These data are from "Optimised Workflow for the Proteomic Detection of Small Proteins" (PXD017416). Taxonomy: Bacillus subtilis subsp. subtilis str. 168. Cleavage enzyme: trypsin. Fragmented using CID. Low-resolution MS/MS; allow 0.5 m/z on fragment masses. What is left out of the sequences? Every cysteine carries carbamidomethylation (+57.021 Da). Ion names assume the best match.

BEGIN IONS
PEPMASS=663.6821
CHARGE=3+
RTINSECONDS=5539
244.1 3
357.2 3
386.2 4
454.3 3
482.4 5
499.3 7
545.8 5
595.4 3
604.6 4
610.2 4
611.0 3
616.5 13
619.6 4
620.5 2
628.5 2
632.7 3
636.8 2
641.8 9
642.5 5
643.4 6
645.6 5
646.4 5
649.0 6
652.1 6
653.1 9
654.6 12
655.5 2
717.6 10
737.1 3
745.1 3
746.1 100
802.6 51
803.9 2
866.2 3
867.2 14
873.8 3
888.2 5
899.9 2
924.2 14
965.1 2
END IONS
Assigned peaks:
y9++: 545.8
y10++: 595.4
y11++: 653.1
y12++: 717.6
y13++: 746.1
y14++: 802.6
y15++: 867.2
y16++: 924.2
y16+++: 616.5
b4: 386.2
b5: 499.3
Shortlist: {"AANELGEDVPTISERFIK": "90%"}
Modifications: none
Bond coverage: 8 of 17
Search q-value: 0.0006
Protein match: Cysteine--tRNA ligase (cysS, Q06752)